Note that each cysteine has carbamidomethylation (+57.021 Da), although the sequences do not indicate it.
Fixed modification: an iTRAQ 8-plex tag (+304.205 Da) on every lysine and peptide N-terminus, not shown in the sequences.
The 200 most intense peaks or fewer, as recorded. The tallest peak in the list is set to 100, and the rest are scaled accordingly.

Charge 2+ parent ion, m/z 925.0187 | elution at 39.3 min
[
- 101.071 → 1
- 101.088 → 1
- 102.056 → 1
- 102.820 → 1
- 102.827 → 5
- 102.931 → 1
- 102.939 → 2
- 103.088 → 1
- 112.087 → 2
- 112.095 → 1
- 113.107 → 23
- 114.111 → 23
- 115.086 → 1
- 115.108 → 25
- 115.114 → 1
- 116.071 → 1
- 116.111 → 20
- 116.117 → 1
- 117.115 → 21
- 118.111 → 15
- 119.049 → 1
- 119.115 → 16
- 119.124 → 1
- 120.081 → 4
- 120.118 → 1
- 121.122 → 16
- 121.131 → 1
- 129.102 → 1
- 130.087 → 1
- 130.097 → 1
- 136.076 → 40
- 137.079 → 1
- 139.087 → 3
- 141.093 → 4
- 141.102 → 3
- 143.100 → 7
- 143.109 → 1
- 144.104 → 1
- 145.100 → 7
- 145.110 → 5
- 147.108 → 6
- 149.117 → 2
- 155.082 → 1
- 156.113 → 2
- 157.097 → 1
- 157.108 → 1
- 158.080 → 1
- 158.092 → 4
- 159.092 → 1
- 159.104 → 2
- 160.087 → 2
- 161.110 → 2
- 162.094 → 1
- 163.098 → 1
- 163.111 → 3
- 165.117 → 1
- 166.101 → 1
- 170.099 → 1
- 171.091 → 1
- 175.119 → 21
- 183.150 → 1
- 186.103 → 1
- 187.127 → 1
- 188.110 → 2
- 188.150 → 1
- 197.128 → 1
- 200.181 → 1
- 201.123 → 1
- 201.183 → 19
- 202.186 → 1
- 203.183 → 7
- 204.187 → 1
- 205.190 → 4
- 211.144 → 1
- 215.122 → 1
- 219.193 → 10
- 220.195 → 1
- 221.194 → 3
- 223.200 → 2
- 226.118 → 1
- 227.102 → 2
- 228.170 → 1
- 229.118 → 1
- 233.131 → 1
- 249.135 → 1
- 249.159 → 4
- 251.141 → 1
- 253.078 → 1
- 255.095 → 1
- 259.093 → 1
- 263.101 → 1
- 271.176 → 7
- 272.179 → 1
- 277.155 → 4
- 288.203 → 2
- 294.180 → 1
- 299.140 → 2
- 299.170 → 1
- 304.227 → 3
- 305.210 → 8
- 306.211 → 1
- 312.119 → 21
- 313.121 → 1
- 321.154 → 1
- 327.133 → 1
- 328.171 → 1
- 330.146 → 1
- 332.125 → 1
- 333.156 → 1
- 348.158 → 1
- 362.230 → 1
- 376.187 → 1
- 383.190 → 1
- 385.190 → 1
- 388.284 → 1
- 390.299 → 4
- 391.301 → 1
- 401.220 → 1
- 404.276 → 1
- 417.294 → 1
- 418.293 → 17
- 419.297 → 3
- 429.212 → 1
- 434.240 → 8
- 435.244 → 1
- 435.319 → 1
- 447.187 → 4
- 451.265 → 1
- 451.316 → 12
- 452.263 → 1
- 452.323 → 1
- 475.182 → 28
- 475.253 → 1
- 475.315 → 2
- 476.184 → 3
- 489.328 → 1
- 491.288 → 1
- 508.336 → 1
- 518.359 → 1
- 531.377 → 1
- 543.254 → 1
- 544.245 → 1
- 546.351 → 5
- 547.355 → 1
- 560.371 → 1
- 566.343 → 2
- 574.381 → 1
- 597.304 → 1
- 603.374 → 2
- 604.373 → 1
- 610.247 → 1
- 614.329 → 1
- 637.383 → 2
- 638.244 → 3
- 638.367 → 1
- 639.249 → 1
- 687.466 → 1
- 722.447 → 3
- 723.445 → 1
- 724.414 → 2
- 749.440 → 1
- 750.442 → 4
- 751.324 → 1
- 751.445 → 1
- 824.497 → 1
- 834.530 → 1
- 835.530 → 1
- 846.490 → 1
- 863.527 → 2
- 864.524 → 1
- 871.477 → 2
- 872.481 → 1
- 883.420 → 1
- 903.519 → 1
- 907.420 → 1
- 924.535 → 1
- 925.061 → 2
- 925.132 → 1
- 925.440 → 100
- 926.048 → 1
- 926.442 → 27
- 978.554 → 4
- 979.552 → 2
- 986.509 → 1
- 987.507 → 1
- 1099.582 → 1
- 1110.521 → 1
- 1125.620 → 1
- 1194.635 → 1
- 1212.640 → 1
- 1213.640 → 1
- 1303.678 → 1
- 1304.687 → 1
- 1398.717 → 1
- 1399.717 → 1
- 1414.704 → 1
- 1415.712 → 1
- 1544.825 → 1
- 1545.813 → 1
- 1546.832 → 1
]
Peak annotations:
y1 +K 451.316
y2 +D 566.343
y3 +A 637.383
y4 +S 724.414
y5 +F 871.477
y6 +D 986.509
y7 +I 1099.582
y9 +GF 1303.678
b1 +I 418.293
b2 +Q 546.351
b3 +G 603.374
b4 +F 750.442
b5 +I 863.527
b6 +D 978.554
b7 +F 1125.620
b8 +S 1212.640
b10 +AD 1398.717
y10-NH3 1414.704
b8-H2O 1194.635
a1 390.299
a2 518.359
a4 722.447
a5 835.530
imm Q 101.071
tag ion 305.210
reporter ion 113.107
reporter ion 114.111
reporter ion 115.108
reporter ion 115.114
reporter ion 116.111
reporter ion 116.117
reporter ion 117.115
reporter ion 118.111
reporter ion 119.115
reporter ion 120.118
reporter ion 121.122
tag ion isotope 306.211
a1 isotope 391.301
b1 isotope 419.297
y1 isotope 452.323
b2 isotope 547.355
b3 isotope 604.373
a4 isotope 723.445
b4 isotope 751.445
b5 isotope 864.524
y5 isotope 872.481
b6 isotope 979.552
y6 isotope 987.507
b8 isotope 1213.640
y9 isotope 1304.687
b10 isotope 1399.717
y10-NH3 isotope 1415.712
Proposed sequence: IQGFIDFSADK (confidence 0.99)
Formula: C71[13C]14H133N19[15N]2O24; Monoisotopic mass: 1848.0243 Da; Intensity explained: 35%; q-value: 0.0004; Protein: Uncharacterized protein (MAE_45800, B0JUF4); Residues: 251-261; Organism: Microcystis aeruginosa; Measured neutral mass: 1848.023 Da

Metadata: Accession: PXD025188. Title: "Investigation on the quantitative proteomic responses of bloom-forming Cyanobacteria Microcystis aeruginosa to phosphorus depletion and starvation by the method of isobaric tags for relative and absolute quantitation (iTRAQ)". Organism of origin: Microcystis aeruginosa. Conditions of this sample: strain: FACHB-905; material: cells; medium: BG-11 with varied phosphorus; time: 7 days; mixed conditions: phosphorus 5.4 mg/L (2 replicates), 0.054 mg/L (3 replicates), 0 mg/L (3 replicates); fraction: SCX fraction 5. The peptides come from proteins digested with trypsin. Data were collected with HCD fragmentation on Q Exactive HF.